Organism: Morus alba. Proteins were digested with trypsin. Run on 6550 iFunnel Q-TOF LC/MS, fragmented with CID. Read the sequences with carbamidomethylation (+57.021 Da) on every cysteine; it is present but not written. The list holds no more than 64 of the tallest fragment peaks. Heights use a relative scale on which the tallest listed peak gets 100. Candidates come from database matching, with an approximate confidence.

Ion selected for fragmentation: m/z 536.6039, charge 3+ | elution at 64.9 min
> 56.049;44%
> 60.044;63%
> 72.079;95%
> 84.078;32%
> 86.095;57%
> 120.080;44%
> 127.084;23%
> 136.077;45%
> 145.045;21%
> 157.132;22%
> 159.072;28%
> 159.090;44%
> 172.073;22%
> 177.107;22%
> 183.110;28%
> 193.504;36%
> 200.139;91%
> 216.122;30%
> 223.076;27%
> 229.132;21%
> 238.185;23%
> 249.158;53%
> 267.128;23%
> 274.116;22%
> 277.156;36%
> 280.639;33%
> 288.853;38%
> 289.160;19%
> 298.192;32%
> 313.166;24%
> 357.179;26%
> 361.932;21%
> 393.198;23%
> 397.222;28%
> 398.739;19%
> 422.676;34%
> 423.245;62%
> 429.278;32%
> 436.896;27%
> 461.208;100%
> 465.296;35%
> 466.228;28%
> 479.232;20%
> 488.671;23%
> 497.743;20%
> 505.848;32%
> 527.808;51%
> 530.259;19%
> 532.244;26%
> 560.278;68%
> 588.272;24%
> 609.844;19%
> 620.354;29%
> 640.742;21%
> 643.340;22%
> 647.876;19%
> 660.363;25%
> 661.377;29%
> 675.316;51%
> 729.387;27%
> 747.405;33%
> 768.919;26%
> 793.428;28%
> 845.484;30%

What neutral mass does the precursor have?
The neutral mass is 1606.790 Da, from (m/z − 1.00728) × 3.

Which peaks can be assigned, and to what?
461.208: y4+, 72.079: imm(V), 560.278: y5+, 60.044: imm(S), 86.095: imm(L/I), 249.158: a2+, 675.316: y6+, 136.077: imm(Y), 159.090: imm(W), 277.156: b2+, 422.676: y7-NH3++, 280.639: y5++, 747.405: b7+, 729.387: b7-H2O+, 660.363: b6+, 588.272: y10++, 643.340: b6-NH3+, 530.259: b5-NH3+

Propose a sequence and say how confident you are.
IYVGNLSWDVDNGR
How sure: fairly high

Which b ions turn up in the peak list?
b2, b6 and b7.